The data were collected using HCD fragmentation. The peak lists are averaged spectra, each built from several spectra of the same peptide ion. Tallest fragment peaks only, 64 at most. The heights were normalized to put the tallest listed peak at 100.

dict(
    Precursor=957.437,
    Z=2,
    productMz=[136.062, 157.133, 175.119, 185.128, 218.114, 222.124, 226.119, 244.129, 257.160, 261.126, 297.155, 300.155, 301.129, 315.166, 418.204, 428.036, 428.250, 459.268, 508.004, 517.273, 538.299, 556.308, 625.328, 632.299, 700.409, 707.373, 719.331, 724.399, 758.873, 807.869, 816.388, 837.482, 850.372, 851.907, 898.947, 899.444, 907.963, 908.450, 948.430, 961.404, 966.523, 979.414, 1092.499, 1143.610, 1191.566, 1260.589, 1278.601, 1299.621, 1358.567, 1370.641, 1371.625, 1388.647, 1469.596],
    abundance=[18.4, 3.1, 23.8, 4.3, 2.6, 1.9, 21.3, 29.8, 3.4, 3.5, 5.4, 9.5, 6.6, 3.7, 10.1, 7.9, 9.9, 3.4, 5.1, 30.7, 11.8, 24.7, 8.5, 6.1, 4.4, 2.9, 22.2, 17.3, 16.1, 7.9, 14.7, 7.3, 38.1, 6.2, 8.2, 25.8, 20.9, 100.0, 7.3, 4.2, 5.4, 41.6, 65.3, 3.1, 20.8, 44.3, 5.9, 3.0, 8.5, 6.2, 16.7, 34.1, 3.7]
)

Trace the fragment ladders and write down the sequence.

Precursor m/z 957.437, charge 2+, neutral mass 1912.859 Da.

The y ladder begins at 19.018 (water plus a proton) and is read from the C-terminus:
y1 175.119: +156.101 = R
y3 418.204: +243.085 = a gap that may be D + Q, or E + N, or G + W (this step gives no order)
y4 517.273: +99.069 = V
y5 632.299: +115.026 = D
y6 719.331: +87.032 = S
y7 850.372: +131.041 = M
y8 979.414: +129.042 = E
y9 1092.499: +113.085 = L/I
y10 1191.566: +99.067 = V
y11 1358.567: +167.001 = S(+79.97)
From the last y ion up to MH+: 555.30 = a gap of unknown composition

b fragments, read from the N-terminus, starting with one proton (1.007):
b2 185.128: +184.121 = a gap that may be A + L/I (this step gives no order)
b3 300.155: +115.027 = D
b4 428.250: +128.095 = K
b5 556.308: +128.058 = Q

These steps get as far as [184.121]DKQS[+79.9663]VLEMSDV[243.085]R, leaving the gaps open. I and L are not distinguished.

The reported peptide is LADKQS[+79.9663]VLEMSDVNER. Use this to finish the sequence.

LA weighs 184.121, for the gap of 184.121.
NE weighs 243.086, for the gap of 243.085.
The whole peptide comes to 1912.860 Da, against 1912.859 measured.

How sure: 99%
Assignments:
157.133: a2
175.119: y1
185.128: b2
244.129: internal DK
257.160: internal KQ
300.155: b3
315.166: internal ADK
418.204: y3
428.250: b4
517.273: y4
538.299: b5-H2O
556.308: b5
625.328: b6-H3PO4
632.299: y5
719.331: y6
724.399: b7-H3PO4
758.873: y13-H3PO4²⁺
807.869: y13²⁺
816.388: y14-H3PO4²⁺
837.482: b8-H3PO4
850.372: y7
851.907: y15-H3PO4²⁺
908.450: prec-H3PO4²⁺
948.430: prec-H2O²⁺
961.404: y8-H2O
966.523: b9-H3PO4
979.414: y8
1092.499: y9
1191.566: y10
1260.589: y11-H3PO4
1299.621: b12-H3PO4
1358.567: y11
1388.647: y12-H3PO4
1469.596: y12-NH3